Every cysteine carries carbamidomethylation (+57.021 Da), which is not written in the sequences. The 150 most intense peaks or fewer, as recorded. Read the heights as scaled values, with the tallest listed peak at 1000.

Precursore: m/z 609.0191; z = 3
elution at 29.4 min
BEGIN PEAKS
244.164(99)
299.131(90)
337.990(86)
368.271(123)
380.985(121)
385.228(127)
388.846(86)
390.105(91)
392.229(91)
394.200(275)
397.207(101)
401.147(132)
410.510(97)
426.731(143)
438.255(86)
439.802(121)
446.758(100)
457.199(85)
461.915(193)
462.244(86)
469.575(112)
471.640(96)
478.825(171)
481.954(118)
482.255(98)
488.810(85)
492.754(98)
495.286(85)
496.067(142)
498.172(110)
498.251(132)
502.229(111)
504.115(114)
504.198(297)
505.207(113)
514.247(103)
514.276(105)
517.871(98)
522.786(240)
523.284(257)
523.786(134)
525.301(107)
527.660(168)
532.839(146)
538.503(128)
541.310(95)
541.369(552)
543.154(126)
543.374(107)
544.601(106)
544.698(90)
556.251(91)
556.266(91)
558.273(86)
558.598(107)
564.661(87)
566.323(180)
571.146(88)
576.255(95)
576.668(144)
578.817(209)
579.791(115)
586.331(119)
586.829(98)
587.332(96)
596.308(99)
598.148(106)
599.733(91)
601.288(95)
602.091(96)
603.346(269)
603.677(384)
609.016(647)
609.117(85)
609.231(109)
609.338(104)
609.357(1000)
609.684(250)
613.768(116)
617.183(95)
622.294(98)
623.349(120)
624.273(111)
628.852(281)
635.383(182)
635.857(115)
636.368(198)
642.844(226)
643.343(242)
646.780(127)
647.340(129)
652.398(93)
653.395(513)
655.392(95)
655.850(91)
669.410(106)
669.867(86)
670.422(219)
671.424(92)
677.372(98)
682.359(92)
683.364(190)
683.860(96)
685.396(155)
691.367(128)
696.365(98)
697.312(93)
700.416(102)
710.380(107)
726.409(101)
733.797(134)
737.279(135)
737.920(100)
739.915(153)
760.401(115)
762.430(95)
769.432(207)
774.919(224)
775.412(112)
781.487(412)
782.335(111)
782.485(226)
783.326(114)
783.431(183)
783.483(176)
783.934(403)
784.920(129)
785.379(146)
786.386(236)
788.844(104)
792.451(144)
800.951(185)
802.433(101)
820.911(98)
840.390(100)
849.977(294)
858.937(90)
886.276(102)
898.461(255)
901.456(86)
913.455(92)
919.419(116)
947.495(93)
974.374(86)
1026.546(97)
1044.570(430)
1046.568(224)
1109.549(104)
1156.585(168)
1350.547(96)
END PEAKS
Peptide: KPNSILKPDYQPLAIK (confidence 0.90)
Modifications: none | Molecular formula: C85H141N21O23 | Matched intensity: 28% | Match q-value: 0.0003 | Precursor neutral mass: 1824.035 Da | Residues the ladder does not order: P2-L6, P8-Y10, L13-A14, I15-K16
Identified fragments: 299.131 = internal PNS | 514.276 = y9-NH3++ | 522.786 = y9++ | 523.284 = b5-NH3 | 525.301 = internal PNSIL | 541.369 = y5 | 566.323 = y15+++ | 578.817 = b10++ | 603.346 = prec-NH3+++ | 603.677 = prec-NH3+++ 13C | 609.016 = prec+++ | 635.383 = b6-H2O | 636.368 = b6-NH3 | 642.844 = b11++ | 643.343 = b11++ 13C | 652.398 = y6-NH3 | 653.395 = b6 | 682.359 = b12-H2O++ | 691.367 = b12++ | 774.919 = b14-NH3++ | 781.487 = b7 | 782.485 = b7 13C | 783.431 = b14++ | 783.483 = b7 13C2 | 1026.546 = y9-H2O | 1044.570 = y9

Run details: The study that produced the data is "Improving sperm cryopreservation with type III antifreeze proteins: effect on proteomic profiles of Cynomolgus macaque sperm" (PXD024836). Conditions of this sample: organism: Macaca fascicularis; material: sperm. The protease here was trypsin. Measured on timsTOF Pro.